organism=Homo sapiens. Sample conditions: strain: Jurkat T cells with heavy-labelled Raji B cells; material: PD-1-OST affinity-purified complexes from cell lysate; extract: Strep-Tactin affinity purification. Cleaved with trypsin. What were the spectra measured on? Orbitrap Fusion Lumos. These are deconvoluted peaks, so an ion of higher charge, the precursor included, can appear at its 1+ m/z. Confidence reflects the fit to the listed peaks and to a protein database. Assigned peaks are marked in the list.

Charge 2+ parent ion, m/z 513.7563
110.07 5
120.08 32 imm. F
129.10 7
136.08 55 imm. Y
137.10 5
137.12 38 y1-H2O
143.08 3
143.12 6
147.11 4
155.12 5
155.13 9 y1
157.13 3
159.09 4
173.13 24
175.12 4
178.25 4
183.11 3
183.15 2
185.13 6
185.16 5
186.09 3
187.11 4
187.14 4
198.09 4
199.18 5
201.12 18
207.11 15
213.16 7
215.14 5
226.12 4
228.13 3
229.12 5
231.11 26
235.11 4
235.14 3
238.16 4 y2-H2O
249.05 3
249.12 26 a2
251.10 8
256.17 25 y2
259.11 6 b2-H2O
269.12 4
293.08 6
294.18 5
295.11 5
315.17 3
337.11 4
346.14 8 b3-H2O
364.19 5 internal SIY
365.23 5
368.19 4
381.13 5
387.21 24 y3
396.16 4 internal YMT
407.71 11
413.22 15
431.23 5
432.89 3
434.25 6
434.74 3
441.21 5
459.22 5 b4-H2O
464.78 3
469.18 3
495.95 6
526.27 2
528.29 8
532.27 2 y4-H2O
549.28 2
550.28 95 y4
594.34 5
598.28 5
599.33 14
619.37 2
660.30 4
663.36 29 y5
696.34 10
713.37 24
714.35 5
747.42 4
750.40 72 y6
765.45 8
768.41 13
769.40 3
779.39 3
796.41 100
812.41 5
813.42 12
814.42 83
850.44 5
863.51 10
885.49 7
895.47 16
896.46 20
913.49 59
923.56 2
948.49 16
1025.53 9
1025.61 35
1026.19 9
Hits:
1. EFSIYMTK(+8) 0.99
Calculated mass: 1025.4983 Da
Backbone bonds with an ion: 6 of 7
From protein: Aspartate aminotransferase, mitochondrial (GOT2, P00505)
Protein's organism: Homo sapiens
Measured neutral mass: 1025.498 Da